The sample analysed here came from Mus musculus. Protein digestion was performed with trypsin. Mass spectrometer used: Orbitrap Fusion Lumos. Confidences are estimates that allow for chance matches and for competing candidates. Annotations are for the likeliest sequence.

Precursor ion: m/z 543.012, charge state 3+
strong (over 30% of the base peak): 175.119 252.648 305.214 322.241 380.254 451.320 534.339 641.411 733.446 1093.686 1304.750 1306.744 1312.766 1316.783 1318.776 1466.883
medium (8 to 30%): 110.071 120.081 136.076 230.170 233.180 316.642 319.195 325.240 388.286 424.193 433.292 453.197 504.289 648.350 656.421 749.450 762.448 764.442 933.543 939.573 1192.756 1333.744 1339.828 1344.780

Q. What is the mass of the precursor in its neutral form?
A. 1626.014 Da, found by subtracting 1.00728 from the m/z and multiplying the difference by 3.

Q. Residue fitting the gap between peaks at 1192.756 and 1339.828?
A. The residue matching the gap of 147.072 is phenylalanine (F), residue mass 147.068.

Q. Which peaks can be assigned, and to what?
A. 534.339: y4, 175.119: y1, 1093.686: b4, 305.214: intact tag, 1192.756: b5, 120.081: imm F, 1339.828: b6, 762.448: y6, 433.292: b2²⁺

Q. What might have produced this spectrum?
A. {"[+304.2071]-QK[+304.2071]LDVFIR": 0.95}